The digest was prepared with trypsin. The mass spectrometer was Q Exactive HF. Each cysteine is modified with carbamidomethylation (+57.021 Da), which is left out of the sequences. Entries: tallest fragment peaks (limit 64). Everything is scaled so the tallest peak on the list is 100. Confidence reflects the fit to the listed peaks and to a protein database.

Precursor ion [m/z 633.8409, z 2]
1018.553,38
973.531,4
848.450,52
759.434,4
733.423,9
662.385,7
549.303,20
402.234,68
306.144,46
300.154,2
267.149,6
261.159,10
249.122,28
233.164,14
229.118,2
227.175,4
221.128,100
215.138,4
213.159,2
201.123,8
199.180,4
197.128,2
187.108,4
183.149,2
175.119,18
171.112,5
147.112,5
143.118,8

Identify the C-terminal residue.
Residue: lysine (K).

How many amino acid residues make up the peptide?
It has 12 residues.

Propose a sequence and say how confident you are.
TFGLDAIFPSAK
Match probability: 99%

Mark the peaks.
221.128 = a2, 402.234 = y4, 848.450 = y8, 306.144 = b3, 1018.553 = y10, 249.122 = b2, 549.303 = y5, 233.164 = internal-IF-CO, 261.159 = internal-IF, 733.423 = y7, 201.123 = y2-NH3, 143.118 = internal-GL-CO, 662.385 = y6, 171.112 = internal-GL, 147.112 = y1, 229.118 = internal-LD, 300.154 = internal-LDA

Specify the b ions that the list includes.
b2 and b3.